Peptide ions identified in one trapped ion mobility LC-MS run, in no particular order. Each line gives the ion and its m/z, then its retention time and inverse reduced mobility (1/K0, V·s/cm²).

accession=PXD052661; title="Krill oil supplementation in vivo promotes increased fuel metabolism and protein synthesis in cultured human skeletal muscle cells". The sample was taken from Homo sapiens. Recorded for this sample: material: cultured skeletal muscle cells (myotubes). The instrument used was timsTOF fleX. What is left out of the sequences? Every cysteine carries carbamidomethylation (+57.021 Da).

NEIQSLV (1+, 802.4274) RT 28.7 min; 1/K0 = 1.179
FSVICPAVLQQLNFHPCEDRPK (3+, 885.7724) RT 42.0 min; 1/K0 = 0.962
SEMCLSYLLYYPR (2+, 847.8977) RT 45.8 min; 1/K0 = 0.974
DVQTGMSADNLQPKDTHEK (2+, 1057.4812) RT 16.6 min; 1/K0 = 1.099
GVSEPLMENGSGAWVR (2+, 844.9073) RT 29.3 min; 1/K0 = 0.976
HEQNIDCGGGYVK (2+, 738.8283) RT 9.5 min; 1/K0 = 0.894
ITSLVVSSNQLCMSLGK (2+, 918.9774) RT 37.0 min; 1/K0 = 1.034
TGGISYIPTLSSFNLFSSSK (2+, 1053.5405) RT 55.1 min; 1/K0 = 1.096
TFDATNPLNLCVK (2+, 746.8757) RT 35.0 min; 1/K0 = 0.925
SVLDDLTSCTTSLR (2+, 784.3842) RT 36.0 min; 1/K0 = 0.944
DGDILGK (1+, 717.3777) RT 12.9 min; 1/K0 = 1.111
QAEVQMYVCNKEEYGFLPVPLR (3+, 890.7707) RT 42.5 min; 1/K0 = 0.866
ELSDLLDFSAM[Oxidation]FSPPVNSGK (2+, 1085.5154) RT 53.0 min; 1/K0 = 1.093
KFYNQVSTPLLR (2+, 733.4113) RT 24.2 min; 1/K0 = 0.928
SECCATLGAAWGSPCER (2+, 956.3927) RT 24.6 min; 1/K0 = 0.992
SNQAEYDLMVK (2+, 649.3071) RT 21.7 min; 1/K0 = 0.862
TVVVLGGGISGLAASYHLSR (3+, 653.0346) RT 38.5 min; 1/K0 = 0.884
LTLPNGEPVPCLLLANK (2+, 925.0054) RT 47.7 min; 1/K0 = 1.044
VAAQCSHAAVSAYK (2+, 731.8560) RT 8.6 min; 1/K0 = 0.931